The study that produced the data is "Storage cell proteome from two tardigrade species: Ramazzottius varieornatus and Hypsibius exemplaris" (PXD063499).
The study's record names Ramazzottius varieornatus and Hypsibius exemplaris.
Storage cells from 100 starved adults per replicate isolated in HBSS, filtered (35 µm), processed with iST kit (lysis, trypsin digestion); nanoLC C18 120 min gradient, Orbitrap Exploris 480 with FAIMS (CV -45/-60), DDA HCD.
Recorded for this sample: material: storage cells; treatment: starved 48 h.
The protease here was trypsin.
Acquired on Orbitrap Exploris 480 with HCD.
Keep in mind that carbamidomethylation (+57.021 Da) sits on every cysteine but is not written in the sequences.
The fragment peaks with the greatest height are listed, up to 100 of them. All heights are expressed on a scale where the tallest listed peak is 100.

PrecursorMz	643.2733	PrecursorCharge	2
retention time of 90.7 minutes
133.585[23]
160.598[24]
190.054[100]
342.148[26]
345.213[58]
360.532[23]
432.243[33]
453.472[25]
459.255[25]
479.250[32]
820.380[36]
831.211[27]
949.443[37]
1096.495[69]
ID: (+42.01)-M(+15.99)FEDSWSPTK, probability 99%
Formula: C57H80N12O20S
Precursor error: -0.9 ppm
Bonds covered: 5 of 9
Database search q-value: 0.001
Source protein: Carbonic anhydrase (RvY_07018-1, A0A1D1V0M4)
Taxon: Ramazzottius varieornatus
Neutral mass: 1284.532 Da
Order not shown by the fragments: D4-W6, P8-K10
Fragment assignments: 190.054 b1 | 345.213 y3 | 432.243 y4 | 820.380 y7 | 949.443 y8 | 1096.495 y9